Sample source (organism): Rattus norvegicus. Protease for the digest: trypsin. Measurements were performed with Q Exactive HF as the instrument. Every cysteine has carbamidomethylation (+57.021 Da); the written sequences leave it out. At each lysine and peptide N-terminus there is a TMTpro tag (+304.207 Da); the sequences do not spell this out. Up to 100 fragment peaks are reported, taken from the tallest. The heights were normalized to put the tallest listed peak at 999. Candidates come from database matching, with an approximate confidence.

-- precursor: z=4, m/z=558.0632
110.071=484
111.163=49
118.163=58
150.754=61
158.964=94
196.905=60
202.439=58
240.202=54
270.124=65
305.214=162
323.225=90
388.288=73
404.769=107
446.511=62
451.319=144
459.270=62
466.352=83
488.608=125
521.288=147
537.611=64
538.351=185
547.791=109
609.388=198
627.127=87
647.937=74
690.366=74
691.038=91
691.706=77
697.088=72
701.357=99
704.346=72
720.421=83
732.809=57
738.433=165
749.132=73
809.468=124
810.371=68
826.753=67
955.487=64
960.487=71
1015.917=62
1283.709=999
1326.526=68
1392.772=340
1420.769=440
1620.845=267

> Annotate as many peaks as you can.
1283.709 (b7), 110.071 (imm. H), 1420.769 (b8), 1392.772 (a8), 1620.845 (b10), 609.388 (y3), 538.351 (y2), 738.433 (y4), 305.214 (intact tag), 521.288 (b2), 451.319 (y1), 809.468 (y5), 720.421 (y4-H2O)

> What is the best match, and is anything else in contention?
- SETGKGDHAEASK | 99%

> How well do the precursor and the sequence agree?
Taking 558.0627 as the calculated m/z, the error equals +0.8 ppm.